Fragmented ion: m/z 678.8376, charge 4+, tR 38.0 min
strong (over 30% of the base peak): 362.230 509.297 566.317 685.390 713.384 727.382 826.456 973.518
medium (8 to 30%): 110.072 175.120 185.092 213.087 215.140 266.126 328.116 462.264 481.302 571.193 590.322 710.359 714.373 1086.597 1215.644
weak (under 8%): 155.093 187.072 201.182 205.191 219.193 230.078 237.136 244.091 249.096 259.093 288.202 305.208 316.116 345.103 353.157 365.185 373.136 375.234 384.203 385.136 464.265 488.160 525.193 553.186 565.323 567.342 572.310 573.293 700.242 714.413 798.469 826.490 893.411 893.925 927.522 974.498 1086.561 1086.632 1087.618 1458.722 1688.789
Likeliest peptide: (itraq8)-GFGFITPDDGGEELFVHQSSIR (99%)
Elemental formula: C115[13C]7H182N31[15N]O38
Share of listed intensity explained: 78%
Cleavages seen: 18 of 21
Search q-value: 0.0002
Order not fixed by the main ion series: G10-E12
What each peak is: {"110.072": "imm. H", "175.120": "y1", "185.092": "internal PD-CO", "187.072": "internal GE", "213.087": "internal PD", "215.140": "internal IT", "230.078": "internal DGG", "237.136": "internal VH", "244.091": "internal GGE", "259.093": "internal EE", "266.126": "internal HQ", "288.202": "y2", "345.103": "internal DDGG", "353.157": "internal HQS", "362.230": "b1", "373.136": "internal GGEE", "375.234": "y3", "384.203": "internal FVH", "385.136": "internal PDDG", "462.264": "y4", "481.302": "a2", "509.297": "b2", "566.317": "b3", "571.193": "internal PDDGGE", "572.310": "y5-H2O", "573.293": "y5-NH3", "590.322": "y5", "710.359": "y6-NH3", "713.384": "b4", "727.382": "y6", "826.456": "y7", "826.490": "b5", "893.411": "y16^2", "927.522": "b6", "973.518": "y8", "1086.597": "y9", "1215.644": "y10", "1458.722": "y13", "1688.789": "y15"}

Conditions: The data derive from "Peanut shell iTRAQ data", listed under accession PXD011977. Derived from Arachis hypogaea. Recorded for this sample: run type: fraction series; material: shell; extract: high-pH reversed-phase peptide fraction; itraq channels: mixed treatment conditions. Peptides were produced with trypsin as the protease. The measurements were made on TripleTOF 5600.